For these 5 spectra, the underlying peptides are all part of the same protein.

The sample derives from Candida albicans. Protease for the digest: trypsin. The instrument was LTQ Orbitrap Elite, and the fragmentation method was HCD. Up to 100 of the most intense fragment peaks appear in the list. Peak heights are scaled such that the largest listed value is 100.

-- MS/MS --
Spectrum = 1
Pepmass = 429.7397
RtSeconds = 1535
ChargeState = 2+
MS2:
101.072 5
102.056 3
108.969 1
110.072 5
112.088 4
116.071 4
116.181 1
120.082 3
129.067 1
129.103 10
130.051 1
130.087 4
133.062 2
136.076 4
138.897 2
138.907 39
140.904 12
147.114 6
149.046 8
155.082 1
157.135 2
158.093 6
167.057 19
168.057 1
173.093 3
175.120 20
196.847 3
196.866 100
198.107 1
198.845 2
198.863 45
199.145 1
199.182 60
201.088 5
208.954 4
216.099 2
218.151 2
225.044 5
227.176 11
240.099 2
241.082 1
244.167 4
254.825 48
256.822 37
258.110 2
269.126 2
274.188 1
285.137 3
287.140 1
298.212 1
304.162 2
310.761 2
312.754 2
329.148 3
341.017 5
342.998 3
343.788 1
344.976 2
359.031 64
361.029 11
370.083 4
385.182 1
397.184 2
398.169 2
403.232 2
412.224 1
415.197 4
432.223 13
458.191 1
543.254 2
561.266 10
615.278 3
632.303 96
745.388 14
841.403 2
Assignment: LIAEQER 0.99
Ions assigned: imm Q at 101.07, imm E at 102.06, imm R-NH3 at 112.09, y1-NH3 at 158.09, y1 at 175.12, a2 at 199.18, b2 at 227.18, y2-NH3 at 287.14, b3 at 298.21, y2 at 304.16, AEQ internal at 329.15, y3-NH3 at 415.20, y3 at 432.22, AEQE internal at 458.19, y4-H2O at 543.25, y4 at 561.27, y5-NH3 at 615.28, y5 at 632.30, y6 at 745.39

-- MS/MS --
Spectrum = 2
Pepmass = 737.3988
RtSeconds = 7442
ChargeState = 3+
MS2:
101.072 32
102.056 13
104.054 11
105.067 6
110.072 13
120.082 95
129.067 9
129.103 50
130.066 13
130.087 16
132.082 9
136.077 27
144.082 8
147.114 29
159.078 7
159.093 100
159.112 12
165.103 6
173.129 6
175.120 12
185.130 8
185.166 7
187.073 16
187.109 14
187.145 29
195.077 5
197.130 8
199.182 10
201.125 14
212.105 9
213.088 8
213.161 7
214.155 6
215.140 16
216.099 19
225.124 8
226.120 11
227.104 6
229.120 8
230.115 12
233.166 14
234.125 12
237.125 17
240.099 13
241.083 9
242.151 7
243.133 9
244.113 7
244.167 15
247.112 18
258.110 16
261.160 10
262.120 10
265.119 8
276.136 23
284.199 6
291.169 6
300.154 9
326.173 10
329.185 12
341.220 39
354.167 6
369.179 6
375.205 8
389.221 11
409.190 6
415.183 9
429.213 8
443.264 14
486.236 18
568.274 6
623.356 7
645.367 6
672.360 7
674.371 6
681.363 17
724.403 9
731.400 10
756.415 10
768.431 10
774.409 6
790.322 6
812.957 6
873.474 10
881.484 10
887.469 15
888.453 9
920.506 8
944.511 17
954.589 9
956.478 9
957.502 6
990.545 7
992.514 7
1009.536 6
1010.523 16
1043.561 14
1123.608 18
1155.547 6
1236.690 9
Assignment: QEISQLFQIIESDKEFKK 0.99
Ions assigned: a1 at 101.07, imm E at 102.06, imm F at 120.08, y1-H2O at 129.10, y1-NH3 at 130.09, y1 at 147.11, a2 at 230.12, b2-H2O at 240.10, b2-NH3 at 241.08, b2 at 258.11, ISQ internal at 329.19, b3-NH3 at 354.17, QLF internal at 389.22, b5-H2O at 568.27, y11-NH3++ at 674.37, b6-H2O at 681.36, precursor-H2O+++ at 731.40, y12++ at 756.42, y13++ at 812.96, y7 at 881.48, y15++ at 920.51, y8-H2O at 992.51, y8 at 1010.52, y9 at 1123.61, y10 at 1236.69

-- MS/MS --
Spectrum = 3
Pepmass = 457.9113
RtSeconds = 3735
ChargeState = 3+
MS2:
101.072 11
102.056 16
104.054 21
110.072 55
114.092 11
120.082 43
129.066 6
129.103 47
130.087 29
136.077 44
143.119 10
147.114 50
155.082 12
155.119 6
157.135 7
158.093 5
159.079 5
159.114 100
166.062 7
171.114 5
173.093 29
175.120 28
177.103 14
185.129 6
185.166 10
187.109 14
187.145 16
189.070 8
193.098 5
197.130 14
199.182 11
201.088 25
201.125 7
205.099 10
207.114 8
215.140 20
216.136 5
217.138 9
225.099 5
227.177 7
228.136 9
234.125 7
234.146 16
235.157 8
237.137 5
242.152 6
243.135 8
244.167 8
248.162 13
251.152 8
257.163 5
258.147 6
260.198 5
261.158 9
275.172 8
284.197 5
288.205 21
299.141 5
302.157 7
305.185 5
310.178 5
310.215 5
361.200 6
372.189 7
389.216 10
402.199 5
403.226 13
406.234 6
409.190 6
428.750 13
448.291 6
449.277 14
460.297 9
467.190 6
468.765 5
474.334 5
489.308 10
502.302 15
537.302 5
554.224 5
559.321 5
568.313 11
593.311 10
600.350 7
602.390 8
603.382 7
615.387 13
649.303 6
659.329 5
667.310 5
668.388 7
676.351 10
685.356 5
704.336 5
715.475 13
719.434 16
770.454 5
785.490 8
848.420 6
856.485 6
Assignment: SVDDVHSLITASK 0.99
Ions assigned: imm H at 110.07, y1-H2O at 129.10, y1-NH3 at 130.09, y1 at 147.11, a2 at 159.11, b2 at 187.11, y2-H2O at 216.14, y2 at 234.15, y3 at 305.19, y4 at 406.23, y8++ at 428.75, DDVH internal at 467.19, y11++ at 593.31, y7 at 719.43

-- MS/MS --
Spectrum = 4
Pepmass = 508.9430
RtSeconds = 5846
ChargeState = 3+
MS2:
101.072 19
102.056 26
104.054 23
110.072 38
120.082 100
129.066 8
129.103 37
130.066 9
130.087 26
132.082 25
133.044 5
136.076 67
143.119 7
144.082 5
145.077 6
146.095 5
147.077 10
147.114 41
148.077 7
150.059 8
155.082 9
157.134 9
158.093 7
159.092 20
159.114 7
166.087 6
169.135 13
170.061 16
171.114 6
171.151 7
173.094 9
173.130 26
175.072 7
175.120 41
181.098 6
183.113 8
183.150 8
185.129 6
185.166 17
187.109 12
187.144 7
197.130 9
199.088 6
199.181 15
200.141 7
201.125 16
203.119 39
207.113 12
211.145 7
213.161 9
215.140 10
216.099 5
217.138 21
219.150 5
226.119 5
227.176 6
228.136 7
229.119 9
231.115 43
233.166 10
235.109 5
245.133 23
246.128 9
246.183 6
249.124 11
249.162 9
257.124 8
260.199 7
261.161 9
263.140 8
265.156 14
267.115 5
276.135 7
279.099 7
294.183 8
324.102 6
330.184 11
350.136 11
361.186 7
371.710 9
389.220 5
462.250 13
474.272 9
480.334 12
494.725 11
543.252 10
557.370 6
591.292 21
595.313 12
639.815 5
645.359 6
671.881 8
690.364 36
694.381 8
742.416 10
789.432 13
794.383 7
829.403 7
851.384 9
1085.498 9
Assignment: IFQQVSQVYDAVK 0.99
Ions assigned: imm Q at 101.07, imm F at 120.08, y1-H2O at 129.10, y1-NH3 at 130.09, imm Y at 136.08, y1 at 147.11, y3++ at 159.11, a2 at 233.17, y2 at 246.18, b2 at 261.16, YDA internal at 350.14, b3 at 389.22, y5 at 595.31, y6 at 694.38

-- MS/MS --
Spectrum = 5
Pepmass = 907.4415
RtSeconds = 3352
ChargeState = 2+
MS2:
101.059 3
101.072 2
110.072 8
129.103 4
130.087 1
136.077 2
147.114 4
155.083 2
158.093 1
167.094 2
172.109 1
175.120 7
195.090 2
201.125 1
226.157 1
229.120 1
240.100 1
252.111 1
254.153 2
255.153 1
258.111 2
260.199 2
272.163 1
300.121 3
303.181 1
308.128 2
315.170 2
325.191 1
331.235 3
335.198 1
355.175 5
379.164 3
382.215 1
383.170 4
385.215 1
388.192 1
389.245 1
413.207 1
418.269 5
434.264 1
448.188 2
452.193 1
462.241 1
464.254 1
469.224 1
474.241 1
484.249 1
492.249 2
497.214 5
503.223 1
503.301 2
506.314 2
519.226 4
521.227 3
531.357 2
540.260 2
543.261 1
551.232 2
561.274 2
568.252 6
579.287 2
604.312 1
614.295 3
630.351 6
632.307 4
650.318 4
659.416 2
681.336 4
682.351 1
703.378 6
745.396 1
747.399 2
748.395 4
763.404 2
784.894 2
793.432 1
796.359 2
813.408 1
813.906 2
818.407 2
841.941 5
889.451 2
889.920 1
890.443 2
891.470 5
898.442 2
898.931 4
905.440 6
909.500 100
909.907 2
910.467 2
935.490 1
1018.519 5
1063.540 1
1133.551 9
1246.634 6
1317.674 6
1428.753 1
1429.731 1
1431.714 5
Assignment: TSGHNAIDLSDAETVQR 0.99
Ions assigned: imm Q at 101.07, imm H at 110.07, y1-NH3 at 158.09, y1 at 175.12, y2 at 303.18, a4 at 355.18, b4 at 383.17, b5 at 497.21, y4 at 503.30, a6 at 540.26, b6-NH3 at 551.23, b6 at 568.25, b7 at 681.34, y6 at 703.38, y14++ at 784.89, b8 at 796.36, y15++ at 813.41, y15++ isotope at 813.91, y7 at 818.41, precursor-H2O++ at 898.44, precursor-NH3++ at 898.93, y8 at 905.44, y9 at 1018.52, y10 at 1133.55, y11 at 1246.63, y12 at 1317.67, y13 at 1431.71

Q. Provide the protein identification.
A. Eukaryotic translation initiation factor 3 subunit A (RPG1A, Q59PL9).

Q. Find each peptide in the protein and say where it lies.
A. TSGHNAIDLSDAETVQR (253-269), SVDDVHSLITASK (293-305), QEISQLFQIIESDKEFKK (438-455), IFQQVSQVYDAVK (468-480), LIAEQER (662-668).

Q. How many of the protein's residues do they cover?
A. Together they cover 68 out of 930 residues (7%).